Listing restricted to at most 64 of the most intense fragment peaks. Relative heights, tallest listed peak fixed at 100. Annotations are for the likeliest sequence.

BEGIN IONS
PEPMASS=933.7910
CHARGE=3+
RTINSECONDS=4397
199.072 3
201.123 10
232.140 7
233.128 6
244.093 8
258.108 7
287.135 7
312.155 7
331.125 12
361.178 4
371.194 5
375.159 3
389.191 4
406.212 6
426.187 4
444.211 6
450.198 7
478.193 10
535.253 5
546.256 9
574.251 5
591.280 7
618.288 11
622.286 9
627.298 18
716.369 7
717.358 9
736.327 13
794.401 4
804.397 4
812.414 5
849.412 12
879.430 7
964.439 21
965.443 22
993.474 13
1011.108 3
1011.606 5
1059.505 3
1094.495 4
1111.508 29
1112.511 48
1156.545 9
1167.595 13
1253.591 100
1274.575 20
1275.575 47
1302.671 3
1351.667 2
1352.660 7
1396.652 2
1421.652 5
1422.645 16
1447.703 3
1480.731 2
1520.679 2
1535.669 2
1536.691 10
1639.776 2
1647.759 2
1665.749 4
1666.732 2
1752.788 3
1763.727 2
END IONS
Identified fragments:
232.140,y2 +GR
361.178,y3 +E
716.369,y6 +NQL
879.430,y7 +Y
993.474,y8 +N
1156.545,y9 +Y
1253.591,y10 +P
627.298,y10^2+
1352.660,y11 +V
1447.703,b15
618.288,y10-H2O^2+
258.108,b3-H2O
371.194,b4-H2O
812.414,b9-H2O
287.135,int. TGQ
450.198,int. YTGQ
Putative peptide: TSSISGPLSPAYTGQVPYNYNQLEGR, fairly confident
Modifications: none
Molecular formula: C123H187N33O42
Mass error: +0.0 ppm
Share of listed intensity explained: 34%
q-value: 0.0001
Source protein: Isoform 2 of Spectrin beta chain, non-erythrocytic 1 (Sptbn1, Q62261-2)
Species: Mus musculus
Neutral mass: 2798.351 Da
Another precursor seems to contribute: ISENFYFDLNSEQMK [z=2] - b2 201.123, y3 406.212, b4 444.211, y4 535.253, b5 591.280, y5 622.286, y6 736.327, y7 849.412, y8 964.439, y9 1111.508, y10 1274.575

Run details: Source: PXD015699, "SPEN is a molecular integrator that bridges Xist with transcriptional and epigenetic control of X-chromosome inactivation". The sample originates from Mus musculus. Experimental condition: material: nuclear extract; extract: GFP-trap immunoprecipitate. Protein cleavage by trypsin. The peptide ions were fragmented by HCD; the mass spectrometer was Q Exactive HF-X.